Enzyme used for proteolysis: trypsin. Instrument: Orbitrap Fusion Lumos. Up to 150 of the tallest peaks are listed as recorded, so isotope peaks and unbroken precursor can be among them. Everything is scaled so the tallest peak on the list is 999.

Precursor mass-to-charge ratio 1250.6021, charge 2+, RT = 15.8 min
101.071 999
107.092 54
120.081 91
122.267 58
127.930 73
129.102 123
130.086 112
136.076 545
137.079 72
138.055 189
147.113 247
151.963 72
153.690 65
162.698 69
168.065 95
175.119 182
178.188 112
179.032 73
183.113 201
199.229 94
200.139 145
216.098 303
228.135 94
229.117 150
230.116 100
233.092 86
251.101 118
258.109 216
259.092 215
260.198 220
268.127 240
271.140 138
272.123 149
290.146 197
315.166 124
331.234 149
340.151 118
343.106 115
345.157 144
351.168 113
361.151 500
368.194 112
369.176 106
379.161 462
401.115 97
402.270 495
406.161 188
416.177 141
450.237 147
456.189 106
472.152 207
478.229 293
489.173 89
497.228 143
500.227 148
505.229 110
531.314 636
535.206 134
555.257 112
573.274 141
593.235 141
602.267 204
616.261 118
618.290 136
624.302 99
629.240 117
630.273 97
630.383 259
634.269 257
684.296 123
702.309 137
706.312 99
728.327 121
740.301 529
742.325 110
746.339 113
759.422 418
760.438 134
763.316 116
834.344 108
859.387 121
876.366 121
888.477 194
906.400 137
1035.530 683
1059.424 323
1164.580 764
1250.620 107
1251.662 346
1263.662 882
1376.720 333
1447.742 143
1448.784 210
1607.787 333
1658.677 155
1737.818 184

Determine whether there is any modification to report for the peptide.
Yes, the following: carbamidomethylation on C9.

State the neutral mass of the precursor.
It is 2499.190 Da, since (m/z − 1.00728) × 2 gives that value.

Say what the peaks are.
147.113 -> y1 +K | 260.198 -> y2 +I | 331.234 -> y3 +A | 402.270 -> y4 +A | 531.314 -> y5 +E | 630.383 -> y6 +V | 759.422 -> y7 +E | 888.477 -> y8 +E | 1035.530 -> y9 +F | 1164.580 -> y10 +E | 1263.662 -> y11 +V | 1376.720 -> y12 +I | 1447.742 -> y13 +A | 1607.787 -> y14 +C(cam) | 251.101 -> b2 +YS | 379.161 -> b3 +Q | 478.229 -> b4 +V | 129.102 -> y1-18 | 130.086 -> y1-17 | 233.092 -> b2-18 | 361.151 -> b3-18 | 618.290 -> b6-18 | 746.339 -> b7-18 | 876.366 -> b8-17 | 351.168 -> a3 | 450.237 -> a4 | 200.139 -> internal QV-28 | 216.098 -> internal SQ | 228.135 -> internal QV | 229.117 -> internal VE | 230.116 -> internal TQ | 258.109 -> internal QE | 259.092 -> internal EE | 272.123 -> internal EAA | 315.166 -> internal SQV | 345.157 -> internal C(cam)AI | 406.161 -> internal EFE | 416.177 -> internal GTQE | 489.173 -> internal QEC(cam)A | 505.229 -> internal VEFE | 535.206 -> internal EFEE | 101.071 -> imm(Q) | 120.081 -> imm(F) | 136.076 -> imm(Y) | 137.079 -> imm(Y) 13C

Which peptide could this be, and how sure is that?
YSQVGTQEC(cam)AIVEFEEVEAAIK
Match confidence: secure

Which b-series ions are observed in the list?
b2, b3 and b4.

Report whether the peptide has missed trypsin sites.
It has none.

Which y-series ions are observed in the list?
y1, y2, y3, y4, y5, y6, y7, y8, y9, y10, y11, y12, y13 and y14.

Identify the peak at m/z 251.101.
Peak at m/z 251.101, assigned b2: the first 2 residues (YS), charge 1+.